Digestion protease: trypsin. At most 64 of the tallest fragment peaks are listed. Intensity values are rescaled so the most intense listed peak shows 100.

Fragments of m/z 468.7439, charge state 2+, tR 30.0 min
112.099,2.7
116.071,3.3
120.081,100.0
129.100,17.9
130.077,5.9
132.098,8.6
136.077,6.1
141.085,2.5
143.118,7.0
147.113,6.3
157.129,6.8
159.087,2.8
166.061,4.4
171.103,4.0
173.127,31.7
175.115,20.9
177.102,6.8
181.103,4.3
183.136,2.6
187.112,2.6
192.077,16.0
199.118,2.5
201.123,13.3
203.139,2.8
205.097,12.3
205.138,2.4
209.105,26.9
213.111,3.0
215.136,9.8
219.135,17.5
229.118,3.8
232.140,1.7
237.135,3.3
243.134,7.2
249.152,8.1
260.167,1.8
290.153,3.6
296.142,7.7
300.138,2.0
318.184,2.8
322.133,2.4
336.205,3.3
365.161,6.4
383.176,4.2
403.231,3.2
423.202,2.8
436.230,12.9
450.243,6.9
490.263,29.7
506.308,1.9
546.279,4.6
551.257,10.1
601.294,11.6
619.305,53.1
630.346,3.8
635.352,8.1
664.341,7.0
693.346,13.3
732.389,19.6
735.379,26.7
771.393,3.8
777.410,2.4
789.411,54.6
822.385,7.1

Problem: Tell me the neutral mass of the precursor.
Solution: The calculation (m/z − 1.00728) × 2 returns 935.473 Da.

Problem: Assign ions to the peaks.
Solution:
y3 +LDR: 403.23
y4 +S: 490.26
y5 +E: 619.31
y6 +I: 732.39
y7 +G: 789.41
b2 +FG: 205.10
b3 +I: 318.18
y5-H2O: 601.29
y7-H2O: 771.39
a2: 177.10
SL-CO internal: 173.13
SL internal: 201.12
LD internal: 229.12
IE internal: 243.13
imm(F): 120.08

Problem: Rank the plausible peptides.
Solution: FGIESLDR (99%)